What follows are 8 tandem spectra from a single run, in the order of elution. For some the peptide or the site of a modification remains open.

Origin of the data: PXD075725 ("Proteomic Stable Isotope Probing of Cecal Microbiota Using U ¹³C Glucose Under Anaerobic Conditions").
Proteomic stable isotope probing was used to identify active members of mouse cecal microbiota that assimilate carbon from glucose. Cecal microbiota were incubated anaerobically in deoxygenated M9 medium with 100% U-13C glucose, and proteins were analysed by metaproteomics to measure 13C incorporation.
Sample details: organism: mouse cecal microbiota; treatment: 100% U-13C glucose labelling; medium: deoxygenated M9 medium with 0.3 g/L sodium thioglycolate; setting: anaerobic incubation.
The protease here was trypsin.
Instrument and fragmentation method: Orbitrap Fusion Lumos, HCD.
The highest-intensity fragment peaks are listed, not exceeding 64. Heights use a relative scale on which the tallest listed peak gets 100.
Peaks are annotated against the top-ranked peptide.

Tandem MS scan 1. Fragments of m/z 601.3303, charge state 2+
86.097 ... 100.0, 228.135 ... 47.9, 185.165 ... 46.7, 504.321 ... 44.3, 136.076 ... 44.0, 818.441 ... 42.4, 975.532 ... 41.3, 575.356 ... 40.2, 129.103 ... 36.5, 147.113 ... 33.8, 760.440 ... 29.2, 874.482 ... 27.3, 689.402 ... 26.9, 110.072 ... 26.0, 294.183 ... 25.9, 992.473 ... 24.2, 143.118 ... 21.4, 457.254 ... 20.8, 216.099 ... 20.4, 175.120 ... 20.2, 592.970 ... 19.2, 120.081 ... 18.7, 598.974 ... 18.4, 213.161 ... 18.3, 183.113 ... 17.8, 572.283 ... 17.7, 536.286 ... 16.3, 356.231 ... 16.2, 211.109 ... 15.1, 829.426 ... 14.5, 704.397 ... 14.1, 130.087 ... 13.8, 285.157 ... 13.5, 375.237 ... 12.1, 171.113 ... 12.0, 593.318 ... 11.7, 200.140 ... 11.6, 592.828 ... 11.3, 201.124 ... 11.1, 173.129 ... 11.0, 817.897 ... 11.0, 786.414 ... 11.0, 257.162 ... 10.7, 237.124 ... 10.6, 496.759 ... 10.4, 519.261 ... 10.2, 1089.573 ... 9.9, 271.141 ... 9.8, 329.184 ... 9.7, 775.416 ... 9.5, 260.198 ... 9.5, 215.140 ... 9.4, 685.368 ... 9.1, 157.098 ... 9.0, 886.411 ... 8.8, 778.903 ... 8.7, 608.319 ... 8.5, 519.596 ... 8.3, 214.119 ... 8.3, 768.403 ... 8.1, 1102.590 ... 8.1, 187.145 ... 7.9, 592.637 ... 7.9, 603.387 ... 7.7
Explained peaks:
- y1, 175.120
- y3, 375.237
- y5, 575.356
- y6, 704.397
- y7, 818.441
- y11, 1102.590
- b2, 157.098
- b3, 214.119
- b4, 271.141
- y2-NH3, 257.162
- a2, 129.103
- int(GGI), 228.135
- int(GIN), 285.157
- immonium L/I, 86.097
Call: VGGGINESITVR (99%)

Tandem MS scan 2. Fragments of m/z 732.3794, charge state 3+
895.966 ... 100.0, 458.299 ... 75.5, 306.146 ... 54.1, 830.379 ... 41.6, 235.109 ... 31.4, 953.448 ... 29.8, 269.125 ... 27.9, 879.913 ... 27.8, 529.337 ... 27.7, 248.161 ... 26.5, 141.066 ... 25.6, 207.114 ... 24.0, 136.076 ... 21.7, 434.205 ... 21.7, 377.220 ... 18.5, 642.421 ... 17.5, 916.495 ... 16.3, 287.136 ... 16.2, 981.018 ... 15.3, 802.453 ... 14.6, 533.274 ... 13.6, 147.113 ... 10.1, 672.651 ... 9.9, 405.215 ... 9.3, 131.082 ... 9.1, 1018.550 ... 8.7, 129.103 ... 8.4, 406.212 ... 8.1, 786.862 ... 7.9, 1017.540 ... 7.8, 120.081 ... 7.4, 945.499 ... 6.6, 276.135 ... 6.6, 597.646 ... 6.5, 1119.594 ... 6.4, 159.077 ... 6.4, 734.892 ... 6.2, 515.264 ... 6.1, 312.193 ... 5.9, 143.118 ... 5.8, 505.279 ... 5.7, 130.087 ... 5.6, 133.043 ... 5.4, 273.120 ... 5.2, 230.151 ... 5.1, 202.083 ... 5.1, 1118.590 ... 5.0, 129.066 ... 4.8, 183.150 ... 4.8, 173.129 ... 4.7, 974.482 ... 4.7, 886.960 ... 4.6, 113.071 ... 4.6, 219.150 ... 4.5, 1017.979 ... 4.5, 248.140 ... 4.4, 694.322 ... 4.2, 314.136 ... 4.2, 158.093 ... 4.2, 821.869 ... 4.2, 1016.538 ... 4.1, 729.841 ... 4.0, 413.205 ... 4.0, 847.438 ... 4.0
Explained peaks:
- y1, 147.113
- y15 2+, 847.438
- y16 2+, 895.966
- y17 2+, 945.499
- y18 2+, 981.018
- y19 2+, 1016.538
- b2, 235.109
- b3, 306.146
- b4, 405.215
- y1-H2O, 129.103
- y1-NH3, 130.087
- y16-H2O 2+, 886.960
- a2, 207.114
- a4, 377.220
- int(PSE), 314.136
- int(VPSE), 413.205
- immonium F, 120.081
- immonium Y, 136.076
Call: YAAVPSEVAADEAKKEFIEK (90%)

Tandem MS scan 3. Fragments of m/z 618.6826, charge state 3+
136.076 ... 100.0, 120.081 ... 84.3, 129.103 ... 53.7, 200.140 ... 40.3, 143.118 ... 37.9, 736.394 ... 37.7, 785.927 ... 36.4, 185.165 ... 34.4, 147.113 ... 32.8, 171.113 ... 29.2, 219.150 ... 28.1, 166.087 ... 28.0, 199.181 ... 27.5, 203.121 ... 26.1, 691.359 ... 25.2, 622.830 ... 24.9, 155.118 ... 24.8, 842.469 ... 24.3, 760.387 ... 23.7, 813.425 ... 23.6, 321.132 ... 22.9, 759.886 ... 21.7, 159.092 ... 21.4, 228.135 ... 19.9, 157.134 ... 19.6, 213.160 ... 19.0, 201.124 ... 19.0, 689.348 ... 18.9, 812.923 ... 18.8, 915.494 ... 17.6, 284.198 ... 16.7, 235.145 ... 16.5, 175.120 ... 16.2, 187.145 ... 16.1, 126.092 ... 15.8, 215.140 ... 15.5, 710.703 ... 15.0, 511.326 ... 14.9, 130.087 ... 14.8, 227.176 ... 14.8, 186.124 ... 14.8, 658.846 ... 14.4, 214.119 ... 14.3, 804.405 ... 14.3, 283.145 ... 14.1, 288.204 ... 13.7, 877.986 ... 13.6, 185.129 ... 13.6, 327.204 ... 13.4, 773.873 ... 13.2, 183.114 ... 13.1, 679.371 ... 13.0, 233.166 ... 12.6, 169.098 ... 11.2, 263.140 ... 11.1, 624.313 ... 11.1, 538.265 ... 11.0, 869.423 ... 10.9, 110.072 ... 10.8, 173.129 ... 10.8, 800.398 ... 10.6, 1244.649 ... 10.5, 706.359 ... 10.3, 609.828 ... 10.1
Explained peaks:
- y1, 147.113
- y12, 1244.649
- y12 2+, 622.830
- y13 2+, 679.371
- y14 2+, 736.394
- y15 2+, 785.927
- y16 2+, 842.469
- y17 2+, 877.986
- b2, 171.113
- b3, 284.198
- y1-H2O, 129.103
- y1-NH3, 130.087
- a2, 143.118
- int(IVN), 327.204
Call: VAIVNIGAEEEKGNALVK (45%); VALVNIGAEEEKGNALVK (45%)
The sequence fits with Ile and with Leu.

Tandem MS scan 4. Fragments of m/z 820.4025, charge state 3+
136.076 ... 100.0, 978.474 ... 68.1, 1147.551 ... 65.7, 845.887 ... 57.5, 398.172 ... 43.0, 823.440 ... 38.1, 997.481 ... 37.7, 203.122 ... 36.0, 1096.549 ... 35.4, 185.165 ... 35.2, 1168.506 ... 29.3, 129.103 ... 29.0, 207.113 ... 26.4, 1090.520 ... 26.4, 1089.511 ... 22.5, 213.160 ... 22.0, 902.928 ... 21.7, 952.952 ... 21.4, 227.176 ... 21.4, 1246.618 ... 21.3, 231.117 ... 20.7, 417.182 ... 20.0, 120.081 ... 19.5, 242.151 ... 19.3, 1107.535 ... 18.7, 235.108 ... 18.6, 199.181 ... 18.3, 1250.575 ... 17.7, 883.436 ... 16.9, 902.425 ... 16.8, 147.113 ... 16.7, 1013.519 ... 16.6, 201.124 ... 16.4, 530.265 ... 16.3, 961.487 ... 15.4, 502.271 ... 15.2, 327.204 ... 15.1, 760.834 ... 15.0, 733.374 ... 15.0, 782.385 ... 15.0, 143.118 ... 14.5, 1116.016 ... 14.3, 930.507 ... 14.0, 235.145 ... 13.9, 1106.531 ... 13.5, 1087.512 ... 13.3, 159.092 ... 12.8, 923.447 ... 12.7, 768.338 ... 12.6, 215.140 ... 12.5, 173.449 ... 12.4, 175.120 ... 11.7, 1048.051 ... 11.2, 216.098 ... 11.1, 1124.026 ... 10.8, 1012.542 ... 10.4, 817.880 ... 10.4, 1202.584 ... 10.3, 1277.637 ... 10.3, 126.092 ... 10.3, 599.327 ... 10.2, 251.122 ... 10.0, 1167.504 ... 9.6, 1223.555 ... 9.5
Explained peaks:
- y1, 147.113
- y7, 782.385
- y8, 883.436
- y9, 997.481
- y10, 1096.549
- y19 2+, 1124.026
- b2, 213.160
- b9, 1087.512
- b10, 1250.575
- y1-H2O, 129.103
- a2, 185.165
- int(IVN), 327.204
- immonium F, 120.081
- immonium Y, 136.076
Call: LVEEKNVDC[+57.0215]YIVNTGDFMGKK (90%)

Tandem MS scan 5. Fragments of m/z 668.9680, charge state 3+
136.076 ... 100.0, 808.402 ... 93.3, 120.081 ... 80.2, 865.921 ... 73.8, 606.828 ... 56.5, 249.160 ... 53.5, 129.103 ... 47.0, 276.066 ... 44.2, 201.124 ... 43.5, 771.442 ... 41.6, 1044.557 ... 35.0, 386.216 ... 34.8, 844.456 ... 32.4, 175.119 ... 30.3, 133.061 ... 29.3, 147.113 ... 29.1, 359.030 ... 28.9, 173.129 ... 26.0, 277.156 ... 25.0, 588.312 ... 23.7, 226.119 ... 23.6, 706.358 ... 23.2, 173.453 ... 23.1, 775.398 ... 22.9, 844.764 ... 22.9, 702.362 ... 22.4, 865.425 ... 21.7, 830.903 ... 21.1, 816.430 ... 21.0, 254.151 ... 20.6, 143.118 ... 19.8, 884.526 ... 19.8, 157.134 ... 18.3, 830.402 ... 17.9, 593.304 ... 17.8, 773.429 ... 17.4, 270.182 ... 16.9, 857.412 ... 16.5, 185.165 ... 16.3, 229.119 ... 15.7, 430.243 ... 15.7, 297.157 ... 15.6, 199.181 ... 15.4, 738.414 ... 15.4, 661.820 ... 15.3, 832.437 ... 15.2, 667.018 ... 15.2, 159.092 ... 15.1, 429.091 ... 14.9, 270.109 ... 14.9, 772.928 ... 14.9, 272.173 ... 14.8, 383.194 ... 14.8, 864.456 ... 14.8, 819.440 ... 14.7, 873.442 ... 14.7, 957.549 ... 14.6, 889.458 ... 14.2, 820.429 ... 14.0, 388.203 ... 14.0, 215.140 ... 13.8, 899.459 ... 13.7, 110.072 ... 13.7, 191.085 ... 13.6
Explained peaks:
- y1, 175.119
- y6, 706.358
- y7, 819.440
- y12 2+, 702.362
- y14 2+, 808.402
- y15 2+, 865.425
- b2, 276.066
- int(PDG), 270.109
- int(PDGI), 383.194
- immonium H, 110.072
- immonium Y, 136.076
Call: DC[+57.0215]NPDGIYNHIAESMIR (90%)

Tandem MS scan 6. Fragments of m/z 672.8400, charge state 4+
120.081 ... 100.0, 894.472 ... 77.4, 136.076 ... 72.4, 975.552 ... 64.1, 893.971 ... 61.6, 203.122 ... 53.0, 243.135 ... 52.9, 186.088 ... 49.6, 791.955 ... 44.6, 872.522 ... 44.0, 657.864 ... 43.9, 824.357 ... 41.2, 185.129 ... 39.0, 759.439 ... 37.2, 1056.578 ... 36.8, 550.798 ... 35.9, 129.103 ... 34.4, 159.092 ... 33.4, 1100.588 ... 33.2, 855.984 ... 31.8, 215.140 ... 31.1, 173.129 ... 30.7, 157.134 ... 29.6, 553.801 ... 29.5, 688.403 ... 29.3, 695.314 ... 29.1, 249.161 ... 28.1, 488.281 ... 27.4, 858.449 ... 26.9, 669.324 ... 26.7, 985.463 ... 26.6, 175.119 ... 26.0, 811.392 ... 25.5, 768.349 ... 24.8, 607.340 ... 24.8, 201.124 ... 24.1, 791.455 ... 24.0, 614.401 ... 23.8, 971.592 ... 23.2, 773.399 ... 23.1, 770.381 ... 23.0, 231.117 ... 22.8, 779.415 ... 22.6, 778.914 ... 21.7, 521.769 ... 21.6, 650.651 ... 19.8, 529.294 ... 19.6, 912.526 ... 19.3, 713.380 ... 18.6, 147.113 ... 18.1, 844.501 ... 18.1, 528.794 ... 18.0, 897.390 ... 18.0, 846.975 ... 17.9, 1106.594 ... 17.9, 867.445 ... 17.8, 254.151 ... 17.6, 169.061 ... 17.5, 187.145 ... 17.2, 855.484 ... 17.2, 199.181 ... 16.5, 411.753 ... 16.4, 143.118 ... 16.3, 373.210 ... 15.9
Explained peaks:
- y1, 175.119
- y5, 614.401
- y7 2+, 411.753
- y9, 1100.588
- y9 2+, 550.798
- y10 2+, 607.340
- y11 2+, 657.864
- y13 2+, 778.914
- b6, 669.324
- b9, 985.463
- y12-NH3 2+, 713.380
- immonium F, 120.081
- immonium Y, 136.076
- y13 2+ isotope, 779.415
Call: MMVHAVTSQFNQTIYDAHVNLLR (90%)

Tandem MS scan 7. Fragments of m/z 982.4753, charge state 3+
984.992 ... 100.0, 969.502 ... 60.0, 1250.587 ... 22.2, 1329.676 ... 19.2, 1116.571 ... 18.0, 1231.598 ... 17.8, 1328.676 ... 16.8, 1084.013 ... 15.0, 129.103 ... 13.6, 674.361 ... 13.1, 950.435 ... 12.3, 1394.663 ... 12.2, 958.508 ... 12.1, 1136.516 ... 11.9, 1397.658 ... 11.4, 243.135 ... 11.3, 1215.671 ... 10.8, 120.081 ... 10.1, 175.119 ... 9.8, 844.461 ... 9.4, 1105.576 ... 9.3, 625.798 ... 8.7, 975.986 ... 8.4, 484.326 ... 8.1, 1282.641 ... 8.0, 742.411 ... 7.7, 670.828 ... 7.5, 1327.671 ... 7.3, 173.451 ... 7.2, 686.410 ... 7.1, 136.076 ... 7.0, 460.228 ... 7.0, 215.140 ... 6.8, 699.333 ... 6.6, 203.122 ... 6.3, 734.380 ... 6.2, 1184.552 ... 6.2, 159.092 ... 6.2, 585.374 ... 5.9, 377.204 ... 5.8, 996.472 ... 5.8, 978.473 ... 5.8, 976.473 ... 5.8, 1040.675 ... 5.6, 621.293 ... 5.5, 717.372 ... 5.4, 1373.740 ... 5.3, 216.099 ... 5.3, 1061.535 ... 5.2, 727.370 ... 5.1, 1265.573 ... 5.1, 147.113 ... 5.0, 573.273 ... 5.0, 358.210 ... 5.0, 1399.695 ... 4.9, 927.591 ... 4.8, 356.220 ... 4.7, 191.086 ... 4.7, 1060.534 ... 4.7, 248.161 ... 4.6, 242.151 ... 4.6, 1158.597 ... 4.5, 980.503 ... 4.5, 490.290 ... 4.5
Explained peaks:
- y1, 175.119
- y4, 460.228
- y6, 674.361
- y8, 844.461
- y9, 958.508
- y10, 1105.576
- y20 2+, 1116.571
- b12-NH3, 1265.573
- a2, 191.086
- prec-H2O 3+, 976.473
- immonium F, 120.081
- immonium Y, 136.076
Call: SMTSGSYITKPELQADMFNGITINGNR (90%)
Probable co-eluting peptide: ELLSQYDFPGDDTPIVR/2 at m/z 982.98, with b2 243.135, b3 356.220, y4 484.326, y5 585.374, y9 969.502, b8 996.472, y11 1231.598, y12 1394.663

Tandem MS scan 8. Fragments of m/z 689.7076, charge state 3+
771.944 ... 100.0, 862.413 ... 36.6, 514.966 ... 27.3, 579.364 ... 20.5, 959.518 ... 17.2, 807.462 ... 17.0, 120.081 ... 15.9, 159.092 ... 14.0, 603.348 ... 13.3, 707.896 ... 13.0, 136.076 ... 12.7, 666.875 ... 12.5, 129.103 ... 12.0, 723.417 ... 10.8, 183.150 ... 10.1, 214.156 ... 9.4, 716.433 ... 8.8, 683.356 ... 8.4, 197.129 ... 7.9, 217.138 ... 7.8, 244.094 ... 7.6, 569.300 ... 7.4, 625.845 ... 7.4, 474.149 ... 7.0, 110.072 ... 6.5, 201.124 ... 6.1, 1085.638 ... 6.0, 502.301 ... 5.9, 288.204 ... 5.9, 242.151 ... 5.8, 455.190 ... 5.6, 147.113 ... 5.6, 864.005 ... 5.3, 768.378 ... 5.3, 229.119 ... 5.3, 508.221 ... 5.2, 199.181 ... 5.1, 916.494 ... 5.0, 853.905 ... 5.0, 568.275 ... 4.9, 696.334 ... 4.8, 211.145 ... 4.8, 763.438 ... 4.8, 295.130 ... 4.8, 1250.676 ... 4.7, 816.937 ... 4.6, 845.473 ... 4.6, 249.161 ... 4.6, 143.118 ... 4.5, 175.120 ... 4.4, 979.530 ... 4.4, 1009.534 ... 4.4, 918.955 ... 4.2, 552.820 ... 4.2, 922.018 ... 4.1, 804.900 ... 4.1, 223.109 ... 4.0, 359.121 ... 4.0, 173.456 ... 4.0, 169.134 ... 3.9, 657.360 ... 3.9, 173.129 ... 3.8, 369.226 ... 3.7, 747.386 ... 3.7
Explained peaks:
- y1, 147.113
- y5, 502.301
- y6, 603.348
- y7, 716.433
- y8, 845.473
- y9, 959.518
- b2, 242.151
- b10, 1009.534
- y1-H2O, 129.103
- y2-NH3, 201.124
- b8-NH3, 763.438
- a2, 214.156
Call: QLPIGATVDNVNELTGNLAK (90%)